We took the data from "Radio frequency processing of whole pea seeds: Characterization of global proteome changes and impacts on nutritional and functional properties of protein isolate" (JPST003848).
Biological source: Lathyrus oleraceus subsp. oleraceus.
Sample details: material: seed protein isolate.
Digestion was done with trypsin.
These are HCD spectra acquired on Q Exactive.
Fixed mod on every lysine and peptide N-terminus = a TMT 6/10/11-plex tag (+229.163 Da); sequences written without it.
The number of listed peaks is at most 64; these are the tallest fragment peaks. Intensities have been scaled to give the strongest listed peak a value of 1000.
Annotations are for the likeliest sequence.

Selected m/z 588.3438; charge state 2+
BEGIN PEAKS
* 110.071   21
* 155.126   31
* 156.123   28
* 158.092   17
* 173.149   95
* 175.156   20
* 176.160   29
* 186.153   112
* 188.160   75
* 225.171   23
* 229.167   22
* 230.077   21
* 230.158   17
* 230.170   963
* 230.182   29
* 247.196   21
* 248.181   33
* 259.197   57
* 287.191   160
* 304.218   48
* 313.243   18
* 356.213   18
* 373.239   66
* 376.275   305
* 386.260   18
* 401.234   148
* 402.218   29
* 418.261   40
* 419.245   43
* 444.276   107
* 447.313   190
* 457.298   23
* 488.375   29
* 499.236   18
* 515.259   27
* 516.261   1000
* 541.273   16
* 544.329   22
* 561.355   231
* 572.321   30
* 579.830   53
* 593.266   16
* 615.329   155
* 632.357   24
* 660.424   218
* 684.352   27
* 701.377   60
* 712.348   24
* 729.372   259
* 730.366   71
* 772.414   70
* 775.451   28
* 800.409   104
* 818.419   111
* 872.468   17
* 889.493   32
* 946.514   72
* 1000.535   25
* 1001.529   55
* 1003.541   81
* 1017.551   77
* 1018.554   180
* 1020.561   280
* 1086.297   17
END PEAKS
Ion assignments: int ND = 230.077 | cleaved tag = 230.170 | a1 = 259.197 | b1 = 287.191 | a2 = 373.239 | y1 = 376.275 | b2 = 401.234 | y2 = 447.313 | b3-NH3 = 499.236 | b3 = 516.261 | y3-NH3 = 544.329 | y3 = 561.355 | precursor-NH3²⁺ = 579.830 | b4 = 615.329 | y4 = 660.424 | a5 = 701.377 | b5-NH3 = 712.348 | b5 = 729.372 | a6 = 772.414 | y5 = 775.451 | b6 = 800.409 | y6-NH3 = 872.468 | y6 = 889.493
Candidate sequences:
1. GNDVNAK 99%
Precursor mass error: +1.6 ppm | Matched intensity: 67% | Bonds covered: 6 of 6 | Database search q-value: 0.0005 | Order taken from the database: none